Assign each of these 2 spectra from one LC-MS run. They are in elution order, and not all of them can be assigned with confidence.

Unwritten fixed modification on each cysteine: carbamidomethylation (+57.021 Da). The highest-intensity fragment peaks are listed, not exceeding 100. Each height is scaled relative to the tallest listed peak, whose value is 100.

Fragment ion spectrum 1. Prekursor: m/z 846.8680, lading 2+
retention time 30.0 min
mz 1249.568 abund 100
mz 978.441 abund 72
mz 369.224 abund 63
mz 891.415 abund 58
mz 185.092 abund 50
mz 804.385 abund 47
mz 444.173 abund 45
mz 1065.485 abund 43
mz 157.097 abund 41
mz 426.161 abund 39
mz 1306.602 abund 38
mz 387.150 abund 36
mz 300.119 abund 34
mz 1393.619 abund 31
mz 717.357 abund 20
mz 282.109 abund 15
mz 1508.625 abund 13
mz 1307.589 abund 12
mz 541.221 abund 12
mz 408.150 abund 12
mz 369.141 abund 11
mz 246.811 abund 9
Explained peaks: y_3 +PPR at 369.224; y_7 at 717.357; y_8 +S at 804.385; y_9 +S at 891.415; y_10 +S at 978.441; y_11 +S at 1065.485; y_13 +PS at 1249.568; y_14 +G at 1306.602; y_15 +S at 1393.619; y_16 +D at 1508.625; b_2 +(+26)-AS at 185.092; b_3 +D at 300.119; b_4 +S at 387.150; b_5 +G at 444.173; b_6 +P at 541.221; b_3-H2O at 282.109; b_4-H2O at 369.141; b_5-H2O at 426.161; a_2 at 157.097
Proposed peptide: (+26)-ASDSGPSSSSSSSSSPPR
Certainty: good, 90%
Lower-ranked matches: n/a
Bond coverage: 11 of 17
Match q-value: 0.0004
Protein match: Drebrin (Dbn1, Q9QXS6)
Taxon: Mus musculus
Neutral mass: 1691.721 Da

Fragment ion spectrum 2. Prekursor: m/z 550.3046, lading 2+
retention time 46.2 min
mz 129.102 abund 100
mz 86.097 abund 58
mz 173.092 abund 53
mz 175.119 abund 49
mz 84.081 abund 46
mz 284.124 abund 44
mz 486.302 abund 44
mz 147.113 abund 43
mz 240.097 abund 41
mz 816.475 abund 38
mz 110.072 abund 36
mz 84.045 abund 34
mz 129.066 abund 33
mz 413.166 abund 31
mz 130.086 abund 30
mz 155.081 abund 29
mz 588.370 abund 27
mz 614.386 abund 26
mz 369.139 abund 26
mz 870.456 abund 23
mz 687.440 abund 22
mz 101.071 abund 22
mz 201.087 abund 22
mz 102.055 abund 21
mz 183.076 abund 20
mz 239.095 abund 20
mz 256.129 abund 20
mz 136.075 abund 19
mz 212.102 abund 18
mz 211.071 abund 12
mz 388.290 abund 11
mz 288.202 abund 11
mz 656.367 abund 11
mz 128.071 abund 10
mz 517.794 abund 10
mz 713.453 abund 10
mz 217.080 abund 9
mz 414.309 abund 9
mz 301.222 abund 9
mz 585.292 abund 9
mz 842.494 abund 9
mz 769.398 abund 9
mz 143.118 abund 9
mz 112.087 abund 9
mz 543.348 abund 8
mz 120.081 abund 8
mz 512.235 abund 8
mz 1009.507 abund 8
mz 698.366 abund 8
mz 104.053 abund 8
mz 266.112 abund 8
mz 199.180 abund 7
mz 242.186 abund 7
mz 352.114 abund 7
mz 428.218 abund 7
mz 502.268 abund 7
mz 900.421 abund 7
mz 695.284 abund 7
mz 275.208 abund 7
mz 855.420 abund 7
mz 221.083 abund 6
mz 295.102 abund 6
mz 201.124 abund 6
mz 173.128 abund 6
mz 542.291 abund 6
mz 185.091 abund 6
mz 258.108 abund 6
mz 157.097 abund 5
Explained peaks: y_1 +K at 147.113; y_2 +K at 275.208; y_3 +L at 388.290; y_5 +AE at 588.370; y_6 +V at 687.440; y_7 +E at 816.475; b_2 +(+26)-EQ at 284.124; b_3 +E at 413.166; b_4 +V at 512.235; y_1-H2O at 129.102; y_1-NH3 at 130.086; b_2-H2O at 266.112; b_6-NH3 at 695.284; a_1 at 128.071; a_2 at 256.129; immonium E-H2O at 84.045; immonium K-NH3 at 84.081; immonium L/I at 86.097; immonium Q at 101.071; immonium E at 102.055
Proposed peptide: (+26)-EQEVAELKK
Certainty: fair, 80%
Lower-ranked matches: something unlisted, speculative, 20%
Neutral mass: 1098.595 Da

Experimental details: In terms of species, the sample is from Mus musculus. Recorded for this sample: material: whole brain lysate immunoprecipitate; treatment: control IgG IP; extract: gel plug in-gel tryptic digest. The digest was prepared with trypsin. Spectrometer: Q Exactive Plus.